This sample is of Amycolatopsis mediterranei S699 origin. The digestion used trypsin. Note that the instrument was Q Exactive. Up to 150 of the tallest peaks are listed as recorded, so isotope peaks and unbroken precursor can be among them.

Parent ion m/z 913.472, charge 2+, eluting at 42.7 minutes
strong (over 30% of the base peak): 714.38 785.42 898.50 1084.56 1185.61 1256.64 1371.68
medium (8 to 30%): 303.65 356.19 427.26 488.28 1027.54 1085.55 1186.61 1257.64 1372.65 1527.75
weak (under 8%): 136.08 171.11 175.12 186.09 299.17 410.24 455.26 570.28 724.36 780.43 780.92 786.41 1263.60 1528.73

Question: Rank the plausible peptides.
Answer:
1) LGQGVDATGELAPEALER | 0.99

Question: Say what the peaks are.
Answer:
714.38: y6+
1084.56: y10+
1371.68: y13+
1185.61: y11+
785.42: y7+
1256.64: y12+
898.50: y8+
1186.61: y11+ iso1
1527.75: y15+
427.26: a5+
356.19: b4+
1027.54: y9+
1257.64: y12+ iso1
488.28: y4+
299.17: b3+
186.09: int. GQ
175.12: y1+
171.11: b2+
724.36: b8-H2O+
455.26: b5+

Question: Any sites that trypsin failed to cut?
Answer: None.

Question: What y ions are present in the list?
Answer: y1, y4, y6, y7, y8, y9, y10, y11, y12, y13 and y15.

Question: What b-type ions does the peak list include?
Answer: b2, b3, b4 and b5.